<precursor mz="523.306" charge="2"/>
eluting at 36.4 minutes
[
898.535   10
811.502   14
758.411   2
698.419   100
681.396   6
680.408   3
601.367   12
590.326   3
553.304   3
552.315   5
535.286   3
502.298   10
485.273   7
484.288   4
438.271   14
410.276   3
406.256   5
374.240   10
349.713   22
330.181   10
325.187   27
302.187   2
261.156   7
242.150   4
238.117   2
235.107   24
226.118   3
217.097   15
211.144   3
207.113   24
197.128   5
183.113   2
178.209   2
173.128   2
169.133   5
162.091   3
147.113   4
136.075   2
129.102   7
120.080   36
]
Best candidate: FSLPVQLNK, probability 99%
Molecular formula: C49H80N12O13
Calculated mass: 1044.5968 Da
Explained intensity: 92%
Cleavages seen: 8 of 8
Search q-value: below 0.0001
From protein: VWFA domain-containing protein (Fjoh_2058, A5FI82)
Position in protein: 748-756
Protein's organism: Flavobacterium johnsoniae
Measured neutral mass: 1044.597 Da
Stretches of unproven order: none
Peaks accounted for: 698.419 y6, 120.080 Imm-F, 325.187 int. PVQ, 207.113 a2, 235.107 b2, 349.713 y6^2+, 217.097 b2-H2O, 811.502 y7, 438.271 int. LPVQ, 601.367 y5, 374.240 y3, 898.535 y8, 330.181 b3-H2O, 502.298 y4, 485.273 y4-NH3, 129.102 y1-H2O, 261.156 y2, 681.396 y6-NH3, 552.315 int. PVQLN, 169.133 int. PV-CO, 406.256 y7^2+, 197.128 int. PV, 147.113 y1, 242.150 int. QL, 484.288 y4-H2O, 211.144 int. LP

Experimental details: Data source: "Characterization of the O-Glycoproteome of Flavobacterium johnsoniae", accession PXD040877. Sample source (organism): Flavobacterium johnsoniae UW101. Conditions of this sample: strain: UW101; extract: SDS-PAGE gel bands, trypsin digest. Digestion was done with trypsin. The measurements were made on Orbitrap Fusion Lumos.